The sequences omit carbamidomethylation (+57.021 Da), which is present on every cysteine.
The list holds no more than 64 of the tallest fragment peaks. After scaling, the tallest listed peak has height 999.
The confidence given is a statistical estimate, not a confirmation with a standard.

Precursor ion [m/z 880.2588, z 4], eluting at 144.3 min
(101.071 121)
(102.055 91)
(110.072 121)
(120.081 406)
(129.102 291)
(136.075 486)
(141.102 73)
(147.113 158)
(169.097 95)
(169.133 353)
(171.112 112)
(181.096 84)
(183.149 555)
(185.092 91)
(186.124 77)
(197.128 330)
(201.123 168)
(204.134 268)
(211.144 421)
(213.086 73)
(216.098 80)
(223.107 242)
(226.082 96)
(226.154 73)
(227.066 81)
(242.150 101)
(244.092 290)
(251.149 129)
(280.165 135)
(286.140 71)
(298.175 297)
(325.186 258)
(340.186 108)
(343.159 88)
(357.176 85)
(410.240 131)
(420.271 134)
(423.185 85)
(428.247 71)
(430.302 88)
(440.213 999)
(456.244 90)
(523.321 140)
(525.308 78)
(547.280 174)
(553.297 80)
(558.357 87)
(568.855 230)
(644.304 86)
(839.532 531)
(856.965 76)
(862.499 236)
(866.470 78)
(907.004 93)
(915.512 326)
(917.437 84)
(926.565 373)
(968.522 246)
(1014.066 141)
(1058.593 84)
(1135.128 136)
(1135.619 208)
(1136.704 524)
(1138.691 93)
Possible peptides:
  VADGLGMKPVPKPIEPTVPVQDLPLSPALQLIGK (very likely)
PTMs: none
Chemical formula: C162H273N39O45S
Precursor error: +1.9 ppm
Intensity explained: 55%
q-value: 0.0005
Neutral mass: 3517.006 Da
Labelled peaks:
(101.071 121) (immonium Q)
(102.055 91) (immonium E)
(110.072 121) (none)
(120.081 406) (none)
(129.102 291) (y1-H2O)
(136.075 486) (none)
(141.102 73) (none)
(147.113 158) (y1)
(169.097 95) (none)
(169.133 353) (none)
(171.112 112) (b2)
(181.096 84) (none)
(183.149 555) (none)
(185.092 91) (none)
(186.124 77) (y2-H2O)
(197.128 330) (none)
(201.123 168) (none)
(204.134 268) (y2)
(211.144 421) (none)
(213.086 73) (none)
(216.098 80) (none)
(223.107 242) (none)
(226.082 96) (none)
(226.154 73) (none)
(227.066 81) (none)
(242.150 101) (none)
(244.092 290) (internal ADG)
(251.149 129) (none)
(280.165 135) (internal PTV-H2O)
(286.140 71) (b3)
(298.175 297) (internal PTV)
(325.186 258) (internal PVQ)
(340.186 108) (internal PIE)
(343.159 88) (b4)
(357.176 85) (internal QDL)
(410.240 131) (internal PALQ)
(420.271 134) (y8++)
(423.185 85) (none)
(428.247 71) (a5)
(430.302 88) (y4)
(440.213 999) (internal PVQD)
(456.244 90) (b5)
(523.321 140) (internal PALQL)
(525.308 78) (none)
(547.280 174) (none)
(553.297 80) (internal PVQDL)
(558.357 87) (y5)
(568.855 230) (y11++)
(644.304 86) (b7)
(839.532 531) (y8)
(856.965 76) (b17-H2O++)
(862.499 236) (none)
(866.470 78) (none)
(907.004 93) (b18-NH3++)
(915.512 326) (b18++)
(917.437 84) (none)
(926.565 373) (y9)
(968.522 246) (b10)
(1014.066 141) (none)
(1058.593 84) (none)
(1135.128 136) (none)
(1135.619 208) (none)
(1136.704 524) (y11)
(1138.691 93) (none)

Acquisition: Protein cleavage by trypsin. The mass spectrometer used was Q Exactive, with HCD as the fragmentation method.